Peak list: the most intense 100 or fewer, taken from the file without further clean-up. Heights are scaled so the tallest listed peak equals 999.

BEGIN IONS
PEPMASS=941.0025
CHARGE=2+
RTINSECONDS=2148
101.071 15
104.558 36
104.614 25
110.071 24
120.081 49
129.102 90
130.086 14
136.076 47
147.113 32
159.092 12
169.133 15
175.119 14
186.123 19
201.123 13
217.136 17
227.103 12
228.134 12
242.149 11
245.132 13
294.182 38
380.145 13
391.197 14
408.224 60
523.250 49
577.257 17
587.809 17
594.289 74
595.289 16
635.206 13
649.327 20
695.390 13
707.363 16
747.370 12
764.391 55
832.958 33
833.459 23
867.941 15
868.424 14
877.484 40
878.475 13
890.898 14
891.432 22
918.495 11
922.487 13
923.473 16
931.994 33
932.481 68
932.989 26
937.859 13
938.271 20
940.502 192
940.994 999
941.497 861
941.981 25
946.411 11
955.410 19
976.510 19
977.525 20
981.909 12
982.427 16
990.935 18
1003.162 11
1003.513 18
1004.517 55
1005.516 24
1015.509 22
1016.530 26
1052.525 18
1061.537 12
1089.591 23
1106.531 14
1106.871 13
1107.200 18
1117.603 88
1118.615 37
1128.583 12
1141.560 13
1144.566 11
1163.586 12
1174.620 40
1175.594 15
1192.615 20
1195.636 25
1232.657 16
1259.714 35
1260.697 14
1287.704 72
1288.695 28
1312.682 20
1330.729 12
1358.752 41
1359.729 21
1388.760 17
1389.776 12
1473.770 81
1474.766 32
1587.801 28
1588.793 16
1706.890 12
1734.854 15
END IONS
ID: SEYIRNQILGIADNFK
Estimated confidence: 0.99
PTMs: none; Molecular formula: C84H133N23O26; Calculated monoisotopic mass: 1879.9792 Da; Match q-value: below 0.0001; Protein match: Phosphoheptose isomerase (gmhA, B2UNE0); Position in protein: 2-17; Precursor neutral mass: 1879.990 Da; Residues the ladder does not order: S1-E2, N6-Q7
Labelled peaks: 147.113 y1, 294.182 y2, 408.224 y3, 523.250 y4, 594.289 y5, 707.363 y6, 764.391 y7, 877.484 y8, 1232.657 y11, 1388.760 y12, 832.958 y14^2, 380.145 b3, 649.327 b5, 891.432 b7, 1004.517 b8, 1117.603 b9, 1174.620 b10, 587.809 b10^2, 1287.704 b11, 1358.752 b12, 1473.770 b13, 1587.801 b14, 1734.854 b15, 867.941 b15^2, 129.102 y1-H2O, 130.086 y1-NH3, 391.197 y3-NH3, 577.257 y5-NH3, 747.370 y7-NH3, 1259.714 a11, 1706.890 a15, 931.994 prec-H2O^2, 932.481 prec-NH3^2, 940.994 prec^2, 242.149 QI internal, 101.071 immonium Q, 120.081 immonium F, 136.076 immonium Y, 595.289 y5+i, 833.459 y14^2+i, 932.989 prec-NH3^2+i, 941.497 prec^2+i, 1005.516 b8+i, 1118.615 b9+i, 1474.766 b13+i, 1588.793 b14+i

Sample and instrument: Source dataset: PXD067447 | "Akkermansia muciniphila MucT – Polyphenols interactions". The sample is from Akkermansia muciniphila ATCC BAA-835. Experimental condition: strain: MucT (ATCC BAA-835); material: cells; medium: basal medium; treatment: vehicle control; time: 12 h. Protein cleavage by trypsin. For these measurements the instrument was Orbitrap Exploris 480 and fragmentation was done by HCD.